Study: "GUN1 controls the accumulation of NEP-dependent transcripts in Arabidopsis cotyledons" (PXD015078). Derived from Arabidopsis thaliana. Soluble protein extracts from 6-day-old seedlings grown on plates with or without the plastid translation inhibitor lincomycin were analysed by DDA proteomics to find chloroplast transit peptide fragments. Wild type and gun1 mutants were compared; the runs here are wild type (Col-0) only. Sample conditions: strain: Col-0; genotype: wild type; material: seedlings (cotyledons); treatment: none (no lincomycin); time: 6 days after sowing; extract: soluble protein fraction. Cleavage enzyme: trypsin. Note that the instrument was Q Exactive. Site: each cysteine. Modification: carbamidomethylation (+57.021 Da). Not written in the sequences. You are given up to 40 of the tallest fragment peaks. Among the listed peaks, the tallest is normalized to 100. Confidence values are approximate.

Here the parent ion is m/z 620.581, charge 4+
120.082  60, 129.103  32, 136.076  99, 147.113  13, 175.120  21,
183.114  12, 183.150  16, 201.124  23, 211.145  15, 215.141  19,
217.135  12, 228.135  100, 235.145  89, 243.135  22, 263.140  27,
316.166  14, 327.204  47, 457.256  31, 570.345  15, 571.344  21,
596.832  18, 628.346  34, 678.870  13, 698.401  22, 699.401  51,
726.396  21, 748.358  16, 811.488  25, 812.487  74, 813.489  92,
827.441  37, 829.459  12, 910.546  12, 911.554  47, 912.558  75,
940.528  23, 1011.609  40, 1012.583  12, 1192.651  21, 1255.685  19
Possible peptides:
1) M[Oxidation]KETEIVEPLTPSVLQNLEHR [60%]
2) anything else [40%]
Precursor neutral mass: 2478.295 Da
Peaks accounted for:
120.082  60 unknown, 129.103  32 unknown, 136.076  99 unknown, 147.113  13 unknown, 175.120  21 y1,
183.114  12 unknown, 183.150  16 unknown, 201.124  23 unknown, 211.145  15 unknown, 215.141  19 unknown,
217.135  12 unknown, 228.135  100 unknown, 235.145  89 unknown, 243.135  22 unknown, 263.140  27 unknown,
316.166  14 unknown, 327.204  47 unknown, 457.256  31 unknown, 570.345  15 unknown, 571.344  21 unknown,
596.832  18 y10^2+, 628.346  34 unknown, 678.870  13 unknown, 698.401  22 unknown, 699.401  51 unknown,
726.396  21 unknown, 748.358  16 b6, 811.488  25 unknown, 812.487  74 unknown, 813.489  92 unknown,
827.441  37 unknown, 829.459  12 unknown, 910.546  12 unknown, 911.554  47 unknown, 912.558  75 unknown,
940.528  23 unknown, 1011.609  40 unknown, 1012.583  12 unknown, 1192.651  21 y10, 1255.685  19 unknown